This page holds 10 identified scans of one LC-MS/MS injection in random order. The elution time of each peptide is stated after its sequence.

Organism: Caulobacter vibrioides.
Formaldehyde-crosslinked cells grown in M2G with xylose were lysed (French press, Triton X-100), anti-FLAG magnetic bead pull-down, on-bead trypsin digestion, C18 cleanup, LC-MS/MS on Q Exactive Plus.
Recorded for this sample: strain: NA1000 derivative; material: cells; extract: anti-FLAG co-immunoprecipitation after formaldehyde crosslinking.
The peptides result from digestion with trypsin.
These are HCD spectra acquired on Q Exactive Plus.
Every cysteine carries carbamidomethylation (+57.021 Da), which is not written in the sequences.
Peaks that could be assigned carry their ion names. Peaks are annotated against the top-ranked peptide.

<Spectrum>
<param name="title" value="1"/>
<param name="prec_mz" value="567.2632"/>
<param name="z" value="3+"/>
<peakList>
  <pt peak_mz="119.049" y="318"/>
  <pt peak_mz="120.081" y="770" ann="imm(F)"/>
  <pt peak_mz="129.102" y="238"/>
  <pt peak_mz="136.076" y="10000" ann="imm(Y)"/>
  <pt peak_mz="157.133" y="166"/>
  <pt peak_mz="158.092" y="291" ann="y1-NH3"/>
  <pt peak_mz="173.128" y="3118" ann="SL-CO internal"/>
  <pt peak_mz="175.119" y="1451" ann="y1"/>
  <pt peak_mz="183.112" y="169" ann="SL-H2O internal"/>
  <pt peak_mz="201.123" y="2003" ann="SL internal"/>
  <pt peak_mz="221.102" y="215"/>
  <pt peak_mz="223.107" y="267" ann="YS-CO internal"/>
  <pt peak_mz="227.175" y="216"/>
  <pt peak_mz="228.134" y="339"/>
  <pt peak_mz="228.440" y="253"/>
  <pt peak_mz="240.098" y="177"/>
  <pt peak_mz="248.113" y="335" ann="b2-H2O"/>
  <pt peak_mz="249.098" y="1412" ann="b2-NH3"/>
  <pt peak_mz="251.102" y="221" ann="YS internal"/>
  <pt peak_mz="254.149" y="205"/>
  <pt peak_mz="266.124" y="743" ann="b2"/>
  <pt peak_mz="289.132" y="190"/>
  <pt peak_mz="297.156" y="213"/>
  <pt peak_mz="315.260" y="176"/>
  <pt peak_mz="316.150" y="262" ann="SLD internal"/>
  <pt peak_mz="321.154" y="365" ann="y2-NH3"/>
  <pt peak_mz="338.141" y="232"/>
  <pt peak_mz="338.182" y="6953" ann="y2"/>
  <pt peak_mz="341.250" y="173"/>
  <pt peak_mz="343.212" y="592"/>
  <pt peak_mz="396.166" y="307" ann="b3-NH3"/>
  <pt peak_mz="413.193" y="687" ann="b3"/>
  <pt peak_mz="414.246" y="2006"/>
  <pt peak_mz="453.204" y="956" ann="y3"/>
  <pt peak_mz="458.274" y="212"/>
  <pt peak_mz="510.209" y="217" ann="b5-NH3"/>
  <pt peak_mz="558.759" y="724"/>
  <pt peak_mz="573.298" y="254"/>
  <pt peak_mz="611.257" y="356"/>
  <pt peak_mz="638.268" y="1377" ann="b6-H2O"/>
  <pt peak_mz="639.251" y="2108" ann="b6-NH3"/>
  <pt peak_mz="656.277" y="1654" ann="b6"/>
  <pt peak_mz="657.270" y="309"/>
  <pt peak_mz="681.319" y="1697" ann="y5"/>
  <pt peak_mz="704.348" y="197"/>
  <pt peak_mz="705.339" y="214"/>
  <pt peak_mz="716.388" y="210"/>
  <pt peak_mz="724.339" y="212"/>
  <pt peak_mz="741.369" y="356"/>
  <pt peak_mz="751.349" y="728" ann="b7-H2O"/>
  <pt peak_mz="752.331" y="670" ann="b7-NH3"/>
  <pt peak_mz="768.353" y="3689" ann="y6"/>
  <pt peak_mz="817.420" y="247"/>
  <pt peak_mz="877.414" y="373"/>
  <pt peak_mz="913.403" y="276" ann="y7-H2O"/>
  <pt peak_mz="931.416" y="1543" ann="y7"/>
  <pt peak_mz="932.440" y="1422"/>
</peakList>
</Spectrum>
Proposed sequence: QHFGGEIYSLDDYR
Match probability: 99%
tR = 37.0 min

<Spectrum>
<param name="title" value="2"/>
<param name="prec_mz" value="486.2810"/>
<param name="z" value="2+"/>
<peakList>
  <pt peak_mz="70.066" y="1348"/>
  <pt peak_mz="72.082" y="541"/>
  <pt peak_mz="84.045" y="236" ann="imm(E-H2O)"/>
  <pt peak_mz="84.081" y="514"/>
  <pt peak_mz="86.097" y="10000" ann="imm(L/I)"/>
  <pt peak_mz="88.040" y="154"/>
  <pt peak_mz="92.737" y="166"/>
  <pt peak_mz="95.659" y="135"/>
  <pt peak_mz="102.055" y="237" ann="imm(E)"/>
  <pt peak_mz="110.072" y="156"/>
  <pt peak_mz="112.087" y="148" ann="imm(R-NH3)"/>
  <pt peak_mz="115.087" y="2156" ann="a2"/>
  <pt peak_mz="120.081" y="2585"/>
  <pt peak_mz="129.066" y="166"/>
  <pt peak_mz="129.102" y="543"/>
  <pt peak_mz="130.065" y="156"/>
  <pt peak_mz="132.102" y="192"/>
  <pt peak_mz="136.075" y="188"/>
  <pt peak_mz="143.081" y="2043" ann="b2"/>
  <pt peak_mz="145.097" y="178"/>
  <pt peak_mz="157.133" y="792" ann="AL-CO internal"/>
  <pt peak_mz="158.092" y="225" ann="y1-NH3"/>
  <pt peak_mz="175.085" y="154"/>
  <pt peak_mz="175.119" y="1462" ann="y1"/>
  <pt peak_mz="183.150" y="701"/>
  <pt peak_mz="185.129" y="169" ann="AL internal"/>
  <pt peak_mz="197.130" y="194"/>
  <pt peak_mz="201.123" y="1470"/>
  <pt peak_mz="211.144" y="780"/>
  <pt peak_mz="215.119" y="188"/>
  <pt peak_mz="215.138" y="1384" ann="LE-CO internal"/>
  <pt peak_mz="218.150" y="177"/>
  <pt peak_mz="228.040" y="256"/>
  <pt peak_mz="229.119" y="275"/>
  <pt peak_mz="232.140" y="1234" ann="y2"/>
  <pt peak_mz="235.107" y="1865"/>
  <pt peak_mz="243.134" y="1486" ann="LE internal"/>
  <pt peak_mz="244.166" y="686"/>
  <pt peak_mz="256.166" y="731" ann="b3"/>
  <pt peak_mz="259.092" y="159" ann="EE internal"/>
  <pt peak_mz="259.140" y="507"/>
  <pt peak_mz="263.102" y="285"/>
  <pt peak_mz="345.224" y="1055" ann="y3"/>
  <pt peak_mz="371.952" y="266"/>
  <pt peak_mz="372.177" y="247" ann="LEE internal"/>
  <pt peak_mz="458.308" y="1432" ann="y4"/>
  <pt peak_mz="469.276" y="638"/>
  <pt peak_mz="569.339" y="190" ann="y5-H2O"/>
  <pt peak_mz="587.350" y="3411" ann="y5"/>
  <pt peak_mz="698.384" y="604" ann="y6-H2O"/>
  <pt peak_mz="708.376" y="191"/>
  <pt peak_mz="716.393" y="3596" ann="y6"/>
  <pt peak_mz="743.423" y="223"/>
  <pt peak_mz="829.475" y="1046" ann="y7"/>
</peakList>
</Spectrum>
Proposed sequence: AALEELLGR
Match probability: 99%
tR = 43.8 min

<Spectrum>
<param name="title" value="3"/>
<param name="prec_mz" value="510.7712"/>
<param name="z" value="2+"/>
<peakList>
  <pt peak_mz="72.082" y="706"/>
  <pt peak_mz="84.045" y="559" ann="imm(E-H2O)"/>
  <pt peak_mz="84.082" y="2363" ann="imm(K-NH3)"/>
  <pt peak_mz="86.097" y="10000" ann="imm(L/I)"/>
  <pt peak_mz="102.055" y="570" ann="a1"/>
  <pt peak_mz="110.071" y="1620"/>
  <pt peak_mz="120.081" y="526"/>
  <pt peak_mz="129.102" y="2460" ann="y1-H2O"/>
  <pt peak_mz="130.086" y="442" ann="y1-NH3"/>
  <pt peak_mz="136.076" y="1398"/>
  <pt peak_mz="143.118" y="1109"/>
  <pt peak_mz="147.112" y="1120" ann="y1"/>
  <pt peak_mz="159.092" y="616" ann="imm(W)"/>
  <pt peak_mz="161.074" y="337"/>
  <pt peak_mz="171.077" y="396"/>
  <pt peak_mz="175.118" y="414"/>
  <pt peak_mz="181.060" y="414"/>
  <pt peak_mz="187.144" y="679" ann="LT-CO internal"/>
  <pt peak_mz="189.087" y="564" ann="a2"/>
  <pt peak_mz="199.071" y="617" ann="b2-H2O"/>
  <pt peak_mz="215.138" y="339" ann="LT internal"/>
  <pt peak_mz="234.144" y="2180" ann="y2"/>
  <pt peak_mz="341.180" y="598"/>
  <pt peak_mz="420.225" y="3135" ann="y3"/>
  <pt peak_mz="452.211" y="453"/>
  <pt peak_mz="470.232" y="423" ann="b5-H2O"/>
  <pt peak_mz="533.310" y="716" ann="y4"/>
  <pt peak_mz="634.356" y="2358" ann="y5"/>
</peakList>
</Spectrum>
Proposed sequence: ESGLTIWSK
Match probability: 99%
tR = 36.2 min

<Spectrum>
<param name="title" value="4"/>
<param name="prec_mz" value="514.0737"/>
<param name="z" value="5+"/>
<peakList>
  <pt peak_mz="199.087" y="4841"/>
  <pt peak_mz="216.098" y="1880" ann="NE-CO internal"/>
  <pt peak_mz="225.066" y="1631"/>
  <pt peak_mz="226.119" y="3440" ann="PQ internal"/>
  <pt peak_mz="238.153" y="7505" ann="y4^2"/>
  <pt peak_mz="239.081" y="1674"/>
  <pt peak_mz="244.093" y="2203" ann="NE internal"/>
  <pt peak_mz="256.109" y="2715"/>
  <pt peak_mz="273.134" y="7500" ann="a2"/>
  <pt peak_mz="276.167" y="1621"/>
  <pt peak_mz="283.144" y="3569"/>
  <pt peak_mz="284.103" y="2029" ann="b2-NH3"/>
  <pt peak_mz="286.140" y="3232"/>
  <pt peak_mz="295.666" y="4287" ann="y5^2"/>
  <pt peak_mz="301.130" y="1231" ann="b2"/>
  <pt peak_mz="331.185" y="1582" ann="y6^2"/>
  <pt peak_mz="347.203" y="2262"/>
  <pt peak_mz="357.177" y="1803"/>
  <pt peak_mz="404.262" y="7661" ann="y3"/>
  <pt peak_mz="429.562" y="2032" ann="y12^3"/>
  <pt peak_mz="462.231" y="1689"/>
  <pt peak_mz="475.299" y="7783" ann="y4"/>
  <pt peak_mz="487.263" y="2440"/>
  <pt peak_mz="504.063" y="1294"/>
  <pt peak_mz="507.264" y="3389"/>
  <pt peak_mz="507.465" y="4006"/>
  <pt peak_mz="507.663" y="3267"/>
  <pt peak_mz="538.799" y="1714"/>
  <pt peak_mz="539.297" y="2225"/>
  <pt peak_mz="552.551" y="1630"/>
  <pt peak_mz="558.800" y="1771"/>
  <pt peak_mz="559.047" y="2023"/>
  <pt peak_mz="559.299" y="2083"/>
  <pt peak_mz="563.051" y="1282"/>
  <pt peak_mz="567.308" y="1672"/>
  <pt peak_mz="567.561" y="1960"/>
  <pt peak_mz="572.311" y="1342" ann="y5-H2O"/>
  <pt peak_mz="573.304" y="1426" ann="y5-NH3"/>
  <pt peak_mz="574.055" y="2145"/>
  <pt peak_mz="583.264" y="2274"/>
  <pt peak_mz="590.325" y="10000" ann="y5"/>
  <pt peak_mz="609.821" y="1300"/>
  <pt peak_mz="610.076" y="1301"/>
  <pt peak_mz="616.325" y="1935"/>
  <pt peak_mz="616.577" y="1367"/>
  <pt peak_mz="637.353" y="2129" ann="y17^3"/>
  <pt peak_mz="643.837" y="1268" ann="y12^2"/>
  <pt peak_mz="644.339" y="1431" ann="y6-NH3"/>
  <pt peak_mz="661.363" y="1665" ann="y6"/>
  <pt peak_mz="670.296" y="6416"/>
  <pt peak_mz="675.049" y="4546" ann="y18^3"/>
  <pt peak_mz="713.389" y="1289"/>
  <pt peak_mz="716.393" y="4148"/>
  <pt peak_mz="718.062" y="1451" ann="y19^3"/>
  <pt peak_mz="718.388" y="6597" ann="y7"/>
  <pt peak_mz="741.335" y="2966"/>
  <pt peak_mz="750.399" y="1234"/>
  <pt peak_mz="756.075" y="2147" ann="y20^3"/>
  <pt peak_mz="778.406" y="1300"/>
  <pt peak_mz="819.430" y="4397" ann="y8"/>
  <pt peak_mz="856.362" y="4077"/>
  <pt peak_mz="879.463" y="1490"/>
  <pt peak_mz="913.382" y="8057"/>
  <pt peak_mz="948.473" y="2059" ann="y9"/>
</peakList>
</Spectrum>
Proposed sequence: NWNELIRPEKPQIETGADATRK
Match probability: 99%
Looks chimeric with: LGDASYNMR, 2+, precursor 513.74. Ions: b3 286.140, b4 357.177, y4 583.264, y5 670.296, y6 741.335, y7 856.362, y8 913.382
tR = 32.0 min

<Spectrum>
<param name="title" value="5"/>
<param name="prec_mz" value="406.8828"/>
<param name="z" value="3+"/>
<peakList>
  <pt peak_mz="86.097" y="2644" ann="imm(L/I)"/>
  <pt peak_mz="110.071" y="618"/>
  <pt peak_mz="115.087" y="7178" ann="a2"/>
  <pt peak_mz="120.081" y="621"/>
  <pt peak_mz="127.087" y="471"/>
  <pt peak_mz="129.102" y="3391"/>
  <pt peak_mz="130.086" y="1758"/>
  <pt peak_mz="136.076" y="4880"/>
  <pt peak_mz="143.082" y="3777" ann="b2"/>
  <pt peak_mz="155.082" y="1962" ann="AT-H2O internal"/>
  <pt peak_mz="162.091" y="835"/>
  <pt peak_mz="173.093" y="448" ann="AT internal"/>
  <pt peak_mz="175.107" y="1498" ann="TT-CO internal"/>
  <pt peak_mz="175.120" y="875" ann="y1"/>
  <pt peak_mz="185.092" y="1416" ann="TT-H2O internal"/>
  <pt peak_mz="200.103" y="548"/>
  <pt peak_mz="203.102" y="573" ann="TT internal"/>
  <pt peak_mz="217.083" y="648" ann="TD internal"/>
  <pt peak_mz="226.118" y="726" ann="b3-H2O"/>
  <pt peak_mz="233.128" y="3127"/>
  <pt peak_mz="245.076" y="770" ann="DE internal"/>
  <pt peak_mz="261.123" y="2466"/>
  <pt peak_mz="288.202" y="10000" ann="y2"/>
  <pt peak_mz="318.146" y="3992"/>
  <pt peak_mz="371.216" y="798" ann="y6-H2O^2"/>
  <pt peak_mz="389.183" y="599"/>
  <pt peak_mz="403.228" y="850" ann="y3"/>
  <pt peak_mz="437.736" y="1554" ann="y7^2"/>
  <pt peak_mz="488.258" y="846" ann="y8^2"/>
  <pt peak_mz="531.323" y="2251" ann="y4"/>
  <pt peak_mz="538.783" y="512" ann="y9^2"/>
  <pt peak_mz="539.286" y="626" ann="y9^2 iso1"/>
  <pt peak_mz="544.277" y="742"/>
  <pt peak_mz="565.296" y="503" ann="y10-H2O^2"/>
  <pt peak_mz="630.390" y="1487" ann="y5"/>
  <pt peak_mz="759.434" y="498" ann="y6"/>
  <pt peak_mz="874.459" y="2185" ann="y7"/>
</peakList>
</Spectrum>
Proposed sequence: AATTDEVKDLR
Match probability: 99%
tR = 15.2 min

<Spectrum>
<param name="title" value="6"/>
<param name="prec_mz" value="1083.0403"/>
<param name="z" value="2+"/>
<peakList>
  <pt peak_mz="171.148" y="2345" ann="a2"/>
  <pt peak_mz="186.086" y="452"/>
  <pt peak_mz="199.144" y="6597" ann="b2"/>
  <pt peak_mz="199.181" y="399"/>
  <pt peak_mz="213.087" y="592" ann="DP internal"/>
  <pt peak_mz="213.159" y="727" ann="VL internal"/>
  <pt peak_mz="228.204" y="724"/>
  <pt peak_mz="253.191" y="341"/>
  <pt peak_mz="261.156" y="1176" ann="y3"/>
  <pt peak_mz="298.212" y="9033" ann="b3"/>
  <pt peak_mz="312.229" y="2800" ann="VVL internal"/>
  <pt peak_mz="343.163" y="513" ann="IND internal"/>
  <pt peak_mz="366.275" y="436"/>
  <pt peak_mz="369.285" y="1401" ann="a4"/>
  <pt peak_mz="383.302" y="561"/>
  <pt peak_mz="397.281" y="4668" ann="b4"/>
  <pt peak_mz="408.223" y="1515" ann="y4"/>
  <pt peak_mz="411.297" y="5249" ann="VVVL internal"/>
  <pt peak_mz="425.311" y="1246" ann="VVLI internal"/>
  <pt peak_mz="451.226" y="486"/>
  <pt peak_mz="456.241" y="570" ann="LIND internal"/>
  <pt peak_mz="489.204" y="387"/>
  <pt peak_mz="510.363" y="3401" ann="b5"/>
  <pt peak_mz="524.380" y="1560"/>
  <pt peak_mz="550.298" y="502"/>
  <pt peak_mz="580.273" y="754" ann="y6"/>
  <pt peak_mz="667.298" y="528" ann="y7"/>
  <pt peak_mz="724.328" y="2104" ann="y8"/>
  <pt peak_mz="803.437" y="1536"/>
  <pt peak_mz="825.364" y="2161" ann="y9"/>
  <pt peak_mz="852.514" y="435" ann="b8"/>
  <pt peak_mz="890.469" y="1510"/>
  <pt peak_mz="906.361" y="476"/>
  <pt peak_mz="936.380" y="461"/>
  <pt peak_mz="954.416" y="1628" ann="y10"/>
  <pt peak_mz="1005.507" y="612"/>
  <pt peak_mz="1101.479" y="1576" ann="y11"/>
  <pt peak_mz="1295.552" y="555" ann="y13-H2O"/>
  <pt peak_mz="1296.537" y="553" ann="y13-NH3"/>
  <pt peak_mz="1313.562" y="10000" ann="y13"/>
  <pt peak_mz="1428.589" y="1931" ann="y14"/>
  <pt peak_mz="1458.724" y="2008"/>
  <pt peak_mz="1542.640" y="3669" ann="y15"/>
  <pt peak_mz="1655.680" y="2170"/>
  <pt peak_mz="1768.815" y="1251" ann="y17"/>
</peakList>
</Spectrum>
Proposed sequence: VVVVLINDPDFETGSGDFGGK
Match probability: 99%
tR = 58.3 min

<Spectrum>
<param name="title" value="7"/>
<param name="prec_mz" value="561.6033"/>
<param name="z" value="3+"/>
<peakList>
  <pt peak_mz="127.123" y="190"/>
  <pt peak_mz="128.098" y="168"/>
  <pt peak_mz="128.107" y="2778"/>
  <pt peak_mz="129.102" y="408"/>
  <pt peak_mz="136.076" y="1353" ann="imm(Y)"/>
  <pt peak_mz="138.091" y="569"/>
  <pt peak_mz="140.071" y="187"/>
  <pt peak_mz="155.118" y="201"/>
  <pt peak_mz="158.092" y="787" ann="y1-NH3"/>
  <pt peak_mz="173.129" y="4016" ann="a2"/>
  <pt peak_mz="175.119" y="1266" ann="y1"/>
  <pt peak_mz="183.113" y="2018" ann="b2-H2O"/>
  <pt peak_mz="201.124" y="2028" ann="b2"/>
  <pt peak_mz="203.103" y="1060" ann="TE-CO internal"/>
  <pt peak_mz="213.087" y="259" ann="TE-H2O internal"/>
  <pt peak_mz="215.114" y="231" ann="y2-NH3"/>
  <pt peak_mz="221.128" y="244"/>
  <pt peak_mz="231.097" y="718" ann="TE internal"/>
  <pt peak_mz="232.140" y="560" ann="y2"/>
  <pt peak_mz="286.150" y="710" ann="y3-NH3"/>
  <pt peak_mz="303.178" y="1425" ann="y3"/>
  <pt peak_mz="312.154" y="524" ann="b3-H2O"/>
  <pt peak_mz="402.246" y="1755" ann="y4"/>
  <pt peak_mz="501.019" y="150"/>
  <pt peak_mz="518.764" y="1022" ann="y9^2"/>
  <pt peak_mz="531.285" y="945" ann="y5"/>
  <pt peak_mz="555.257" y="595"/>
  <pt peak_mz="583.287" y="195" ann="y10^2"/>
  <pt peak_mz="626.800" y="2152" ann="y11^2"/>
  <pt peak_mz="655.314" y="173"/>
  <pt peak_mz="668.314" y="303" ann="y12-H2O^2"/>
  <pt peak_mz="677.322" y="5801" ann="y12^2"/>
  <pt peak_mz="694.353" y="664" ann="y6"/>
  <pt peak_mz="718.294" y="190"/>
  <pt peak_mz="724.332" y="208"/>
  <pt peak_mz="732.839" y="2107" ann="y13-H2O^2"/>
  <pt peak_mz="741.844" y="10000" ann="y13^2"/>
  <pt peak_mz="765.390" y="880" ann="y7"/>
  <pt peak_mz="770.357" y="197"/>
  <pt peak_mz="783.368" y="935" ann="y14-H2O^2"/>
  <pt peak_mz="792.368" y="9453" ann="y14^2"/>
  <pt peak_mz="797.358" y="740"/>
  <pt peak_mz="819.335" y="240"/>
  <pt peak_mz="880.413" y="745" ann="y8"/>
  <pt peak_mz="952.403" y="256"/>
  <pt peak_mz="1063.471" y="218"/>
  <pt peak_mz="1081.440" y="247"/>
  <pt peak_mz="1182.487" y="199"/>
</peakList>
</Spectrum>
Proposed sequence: VTETSERDAYEVAGR
Match probability: 99%
tR = 15.8 min

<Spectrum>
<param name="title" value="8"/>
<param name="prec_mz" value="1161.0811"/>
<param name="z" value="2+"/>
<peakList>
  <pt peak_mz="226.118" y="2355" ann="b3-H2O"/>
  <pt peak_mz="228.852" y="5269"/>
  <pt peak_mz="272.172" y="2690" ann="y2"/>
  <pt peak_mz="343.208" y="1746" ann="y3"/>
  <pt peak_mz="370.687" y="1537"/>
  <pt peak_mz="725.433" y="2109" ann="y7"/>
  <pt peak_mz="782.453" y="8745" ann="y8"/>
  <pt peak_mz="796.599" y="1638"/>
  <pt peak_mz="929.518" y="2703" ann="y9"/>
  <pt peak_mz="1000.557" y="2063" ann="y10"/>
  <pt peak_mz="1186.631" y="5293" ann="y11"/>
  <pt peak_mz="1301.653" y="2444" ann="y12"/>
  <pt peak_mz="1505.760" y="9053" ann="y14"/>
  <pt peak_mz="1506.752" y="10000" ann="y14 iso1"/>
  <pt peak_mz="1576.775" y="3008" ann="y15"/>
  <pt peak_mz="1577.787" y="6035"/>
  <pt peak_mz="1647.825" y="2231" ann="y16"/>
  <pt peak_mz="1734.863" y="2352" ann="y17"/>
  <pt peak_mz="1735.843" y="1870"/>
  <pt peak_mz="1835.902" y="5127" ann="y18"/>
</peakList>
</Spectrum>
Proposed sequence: ATALETSAAGFDWAFGPTLAAPR
Match probability: 99%
tR = 69.7 min

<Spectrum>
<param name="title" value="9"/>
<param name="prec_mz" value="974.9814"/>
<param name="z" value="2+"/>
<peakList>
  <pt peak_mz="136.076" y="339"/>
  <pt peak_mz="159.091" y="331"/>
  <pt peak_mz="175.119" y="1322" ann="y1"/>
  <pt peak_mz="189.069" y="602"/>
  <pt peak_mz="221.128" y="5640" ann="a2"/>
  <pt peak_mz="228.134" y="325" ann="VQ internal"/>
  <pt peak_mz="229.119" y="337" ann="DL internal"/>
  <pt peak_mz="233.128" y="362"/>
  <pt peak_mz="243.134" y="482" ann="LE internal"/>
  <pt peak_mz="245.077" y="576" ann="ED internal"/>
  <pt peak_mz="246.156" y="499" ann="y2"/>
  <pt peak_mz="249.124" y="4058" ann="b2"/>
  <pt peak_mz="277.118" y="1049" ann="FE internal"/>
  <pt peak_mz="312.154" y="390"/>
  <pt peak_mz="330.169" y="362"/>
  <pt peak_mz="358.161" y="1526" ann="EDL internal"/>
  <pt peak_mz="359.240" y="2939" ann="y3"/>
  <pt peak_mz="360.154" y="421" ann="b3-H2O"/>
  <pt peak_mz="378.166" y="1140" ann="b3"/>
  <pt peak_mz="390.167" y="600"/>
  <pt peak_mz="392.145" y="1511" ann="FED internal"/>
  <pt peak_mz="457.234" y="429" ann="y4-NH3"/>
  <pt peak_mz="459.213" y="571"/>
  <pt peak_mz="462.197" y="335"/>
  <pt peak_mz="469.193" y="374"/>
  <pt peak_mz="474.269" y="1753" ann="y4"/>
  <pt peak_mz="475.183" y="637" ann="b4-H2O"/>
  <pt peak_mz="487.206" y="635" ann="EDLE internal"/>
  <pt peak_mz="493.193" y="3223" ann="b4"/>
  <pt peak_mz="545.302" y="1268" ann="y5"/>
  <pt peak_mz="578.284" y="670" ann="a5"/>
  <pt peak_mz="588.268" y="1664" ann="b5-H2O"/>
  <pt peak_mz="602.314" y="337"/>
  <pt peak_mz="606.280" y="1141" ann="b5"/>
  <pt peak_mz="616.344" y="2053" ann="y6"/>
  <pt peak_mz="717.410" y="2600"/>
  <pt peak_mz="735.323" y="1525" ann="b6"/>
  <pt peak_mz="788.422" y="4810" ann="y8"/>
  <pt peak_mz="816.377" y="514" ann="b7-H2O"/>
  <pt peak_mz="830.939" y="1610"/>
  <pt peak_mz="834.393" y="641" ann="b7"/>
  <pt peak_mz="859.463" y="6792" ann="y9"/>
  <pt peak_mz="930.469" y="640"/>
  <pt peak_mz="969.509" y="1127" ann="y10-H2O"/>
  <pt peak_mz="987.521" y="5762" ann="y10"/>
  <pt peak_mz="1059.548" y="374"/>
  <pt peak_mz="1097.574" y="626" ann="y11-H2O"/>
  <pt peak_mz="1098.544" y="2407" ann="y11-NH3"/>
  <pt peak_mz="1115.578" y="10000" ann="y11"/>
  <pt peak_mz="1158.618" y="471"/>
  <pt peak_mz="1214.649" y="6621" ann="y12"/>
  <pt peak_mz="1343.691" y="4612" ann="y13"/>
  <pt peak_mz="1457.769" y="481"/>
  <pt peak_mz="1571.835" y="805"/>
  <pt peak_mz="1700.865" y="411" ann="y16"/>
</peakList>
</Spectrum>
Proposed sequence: TFEDLEVQQAATAADLAR
Match probability: 99%
tR = 48.7 min

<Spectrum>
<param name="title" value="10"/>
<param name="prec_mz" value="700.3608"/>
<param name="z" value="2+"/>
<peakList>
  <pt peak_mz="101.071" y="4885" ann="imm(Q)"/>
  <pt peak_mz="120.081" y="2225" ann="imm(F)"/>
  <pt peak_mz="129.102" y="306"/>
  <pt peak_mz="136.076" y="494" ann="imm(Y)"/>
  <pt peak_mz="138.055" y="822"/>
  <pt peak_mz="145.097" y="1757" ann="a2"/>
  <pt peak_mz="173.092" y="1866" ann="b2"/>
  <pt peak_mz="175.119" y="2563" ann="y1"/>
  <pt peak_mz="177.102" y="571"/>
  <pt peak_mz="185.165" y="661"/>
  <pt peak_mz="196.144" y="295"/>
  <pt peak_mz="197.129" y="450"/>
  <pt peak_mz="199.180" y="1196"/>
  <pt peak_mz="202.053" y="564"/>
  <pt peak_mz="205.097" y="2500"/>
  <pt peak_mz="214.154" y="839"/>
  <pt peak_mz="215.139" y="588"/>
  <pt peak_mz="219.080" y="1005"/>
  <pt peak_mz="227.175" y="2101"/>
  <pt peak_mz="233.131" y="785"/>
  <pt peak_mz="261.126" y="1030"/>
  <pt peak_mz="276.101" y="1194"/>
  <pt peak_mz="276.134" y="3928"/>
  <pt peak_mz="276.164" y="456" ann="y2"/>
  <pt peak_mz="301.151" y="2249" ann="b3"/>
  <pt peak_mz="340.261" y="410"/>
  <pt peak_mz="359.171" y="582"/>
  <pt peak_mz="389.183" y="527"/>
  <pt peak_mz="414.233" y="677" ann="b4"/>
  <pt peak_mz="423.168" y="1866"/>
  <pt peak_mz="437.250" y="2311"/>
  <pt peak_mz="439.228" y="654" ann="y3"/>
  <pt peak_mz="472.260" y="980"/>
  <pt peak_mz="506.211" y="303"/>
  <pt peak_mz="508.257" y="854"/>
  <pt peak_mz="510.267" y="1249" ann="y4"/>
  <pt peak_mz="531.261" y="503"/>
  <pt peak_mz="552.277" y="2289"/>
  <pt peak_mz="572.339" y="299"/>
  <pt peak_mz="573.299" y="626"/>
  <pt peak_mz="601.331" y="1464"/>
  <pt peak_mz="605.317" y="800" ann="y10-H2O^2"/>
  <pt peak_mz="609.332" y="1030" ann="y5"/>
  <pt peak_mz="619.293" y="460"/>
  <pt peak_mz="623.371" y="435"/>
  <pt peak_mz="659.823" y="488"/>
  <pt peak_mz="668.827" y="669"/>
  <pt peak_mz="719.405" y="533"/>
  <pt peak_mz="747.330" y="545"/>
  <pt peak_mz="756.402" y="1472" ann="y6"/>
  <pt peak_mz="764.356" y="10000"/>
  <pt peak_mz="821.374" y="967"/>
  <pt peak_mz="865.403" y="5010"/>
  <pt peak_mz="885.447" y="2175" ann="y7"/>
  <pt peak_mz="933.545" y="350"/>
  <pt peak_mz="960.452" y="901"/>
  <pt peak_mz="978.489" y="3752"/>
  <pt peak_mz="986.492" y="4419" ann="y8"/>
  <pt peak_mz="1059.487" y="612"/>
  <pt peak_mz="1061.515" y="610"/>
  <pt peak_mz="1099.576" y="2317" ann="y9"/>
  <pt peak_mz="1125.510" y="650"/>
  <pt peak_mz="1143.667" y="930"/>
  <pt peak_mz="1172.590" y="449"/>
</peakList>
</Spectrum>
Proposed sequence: TAQLTEFVAYTR
Match probability: 90%
Looks chimeric with: FGAM(+15.99)LTPDDYVR, 2+, precursor 700.83. Ions: b2 205.097, b3 276.134, b4 423.168, y3 437.250, y4 552.277, y6 764.356, y7 865.403, y8 978.489
tR = 44.4 min